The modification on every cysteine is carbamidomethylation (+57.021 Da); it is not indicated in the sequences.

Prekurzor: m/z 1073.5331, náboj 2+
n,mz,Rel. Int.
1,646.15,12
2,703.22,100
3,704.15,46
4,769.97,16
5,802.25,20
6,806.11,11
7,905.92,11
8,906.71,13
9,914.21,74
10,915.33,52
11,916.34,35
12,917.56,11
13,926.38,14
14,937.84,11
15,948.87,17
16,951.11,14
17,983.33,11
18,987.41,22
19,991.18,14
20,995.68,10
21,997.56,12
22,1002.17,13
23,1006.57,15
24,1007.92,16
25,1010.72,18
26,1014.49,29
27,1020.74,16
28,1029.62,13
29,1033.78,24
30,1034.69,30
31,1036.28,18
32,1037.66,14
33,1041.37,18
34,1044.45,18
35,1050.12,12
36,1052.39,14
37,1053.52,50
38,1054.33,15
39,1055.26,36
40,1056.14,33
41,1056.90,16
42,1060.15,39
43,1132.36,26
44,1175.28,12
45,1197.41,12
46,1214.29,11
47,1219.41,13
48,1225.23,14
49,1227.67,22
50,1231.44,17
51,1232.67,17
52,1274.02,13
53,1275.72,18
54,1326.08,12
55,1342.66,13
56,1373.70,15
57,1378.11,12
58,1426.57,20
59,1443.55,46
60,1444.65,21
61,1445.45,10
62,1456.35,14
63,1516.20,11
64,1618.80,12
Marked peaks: y7 646.15, y8 703.22, y8 M+1 704.15, y9 802.25, y18++ 914.21, y19++ 987.41, y11 1014.49, b10 1132.36, y13 1227.67, b11 1231.44, b13-NH3 1426.57, b13 1443.55, b13 M+1 1444.65
Likeliest peptide: DGFPSDWNNVVLVGGASNGIK
Estimated confidence: very likely, 90%
Backbone bonds with an ion: 8 of 20; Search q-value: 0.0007; Protein match: alanine transaminase (PMACD_LOCUS13548, A0A821WRV3); Residues: 173-193; Residues whose order the peaks leave open: D1-G2, P4-N8, N9-V10, G15-K21

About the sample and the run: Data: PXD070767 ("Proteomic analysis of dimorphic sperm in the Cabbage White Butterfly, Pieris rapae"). Organism(s): Pieris rapae rapae. Sample conditions: health: wild-caught adult male. The proteins underwent trypsin digestion. The instrument in this experiment was Orbitrap Fusion Lumos; ions were fragmented by CID. Expect fragment mass errors of up to 0.5 m/z.